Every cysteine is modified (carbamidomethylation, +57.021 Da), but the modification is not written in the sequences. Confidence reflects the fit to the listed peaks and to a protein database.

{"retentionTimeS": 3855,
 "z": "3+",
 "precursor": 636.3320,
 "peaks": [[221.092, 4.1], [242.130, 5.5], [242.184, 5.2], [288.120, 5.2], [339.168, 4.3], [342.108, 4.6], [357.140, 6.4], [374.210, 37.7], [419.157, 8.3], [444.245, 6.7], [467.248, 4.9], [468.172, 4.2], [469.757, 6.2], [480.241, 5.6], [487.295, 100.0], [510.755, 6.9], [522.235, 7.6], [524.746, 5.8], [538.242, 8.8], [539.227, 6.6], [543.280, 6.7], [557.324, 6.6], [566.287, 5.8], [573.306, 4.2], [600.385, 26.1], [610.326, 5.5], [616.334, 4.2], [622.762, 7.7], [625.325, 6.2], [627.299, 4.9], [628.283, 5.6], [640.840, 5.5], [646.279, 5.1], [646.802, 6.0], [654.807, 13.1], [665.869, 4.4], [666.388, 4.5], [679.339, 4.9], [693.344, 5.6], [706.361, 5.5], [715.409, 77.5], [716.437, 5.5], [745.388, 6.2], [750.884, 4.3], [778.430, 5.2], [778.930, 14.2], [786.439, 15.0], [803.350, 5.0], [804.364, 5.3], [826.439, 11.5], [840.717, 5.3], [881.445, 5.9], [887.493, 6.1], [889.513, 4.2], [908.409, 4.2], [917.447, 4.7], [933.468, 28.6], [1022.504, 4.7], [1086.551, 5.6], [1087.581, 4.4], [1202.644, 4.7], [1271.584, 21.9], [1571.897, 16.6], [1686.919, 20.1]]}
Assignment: GYNELKDLSTADLIAQR
Conf.: 0.99
Modifications: none
Formula: C82H135N23O29
Mass error: -2.8 ppm
Share of listed intensity explained: 54%
Cleavages seen: 10 of 16
Protein match: Acetyl-coenzyme A carboxylase carboxyl transferase subunit alpha (accA, A5FNY7)
Order taken from the database: G1-Y2, N3-L5, D7-L8, A15-R17
Fragment matches:
221.09	b2
242.18	internal-LK
288.12	internal-TAD
374.21	y3
444.25	y8(2+)
487.30	y4
510.76	b9(2+)
600.39	y5
665.87	y12(2+)
715.41	y6
778.43	y14-NH3(2+)
786.44	y7
803.35	b7-NH3
887.49	y8
933.47	b8
1202.64	y11
1686.92	y15

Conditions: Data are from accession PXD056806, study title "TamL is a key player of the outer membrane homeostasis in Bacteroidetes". Sample: Flavobacterium johnsoniae. Protease for the digest: trypsin. Which instrument? timsTOF Pro.